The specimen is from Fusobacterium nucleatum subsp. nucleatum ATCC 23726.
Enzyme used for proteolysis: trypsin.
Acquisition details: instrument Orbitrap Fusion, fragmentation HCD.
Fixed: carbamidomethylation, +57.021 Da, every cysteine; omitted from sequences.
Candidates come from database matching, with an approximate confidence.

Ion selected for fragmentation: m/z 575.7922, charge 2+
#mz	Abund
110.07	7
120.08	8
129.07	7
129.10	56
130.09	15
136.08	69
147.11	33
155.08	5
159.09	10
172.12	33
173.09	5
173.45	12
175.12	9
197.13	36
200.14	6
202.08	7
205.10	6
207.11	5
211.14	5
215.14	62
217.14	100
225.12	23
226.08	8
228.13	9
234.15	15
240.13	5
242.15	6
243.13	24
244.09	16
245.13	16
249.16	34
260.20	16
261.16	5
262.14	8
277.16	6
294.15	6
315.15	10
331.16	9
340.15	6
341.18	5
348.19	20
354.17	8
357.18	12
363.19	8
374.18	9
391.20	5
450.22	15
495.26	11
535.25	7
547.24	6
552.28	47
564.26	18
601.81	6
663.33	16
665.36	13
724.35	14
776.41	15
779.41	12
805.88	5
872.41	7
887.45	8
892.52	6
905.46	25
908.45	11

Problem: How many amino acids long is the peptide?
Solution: Its length is 10 residues.

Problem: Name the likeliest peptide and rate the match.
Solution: ELENIGFNSK, 99%

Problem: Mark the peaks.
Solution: 147.11: y1, 234.15: y2, 348.19: y3, 495.26: y4, 552.28: y5, 665.36: y6, 779.41: y7, 908.45: y8, 243.13: b2, 129.10: y1-H2O, 130.09: y1-NH3, 331.16: y3-NH3, 535.25: y5-NH3, 225.12: b2-H2O, 354.17: b3-H2O, 215.14: a2, 357.18: int. LEN, 120.08: imm F

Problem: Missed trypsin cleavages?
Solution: No, none.

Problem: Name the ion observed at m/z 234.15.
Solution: Peak at m/z 234.15, assigned y2: the last 2 residues (SK), charge 1+.

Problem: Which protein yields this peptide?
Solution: site-specific DNA-methyltransferase (adenine-specific) (hsdM, D5RDS5), residues 529 to 538.

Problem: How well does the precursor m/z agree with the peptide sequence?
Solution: We calculate m/z 575.7906, so the error is +2.8 ppm.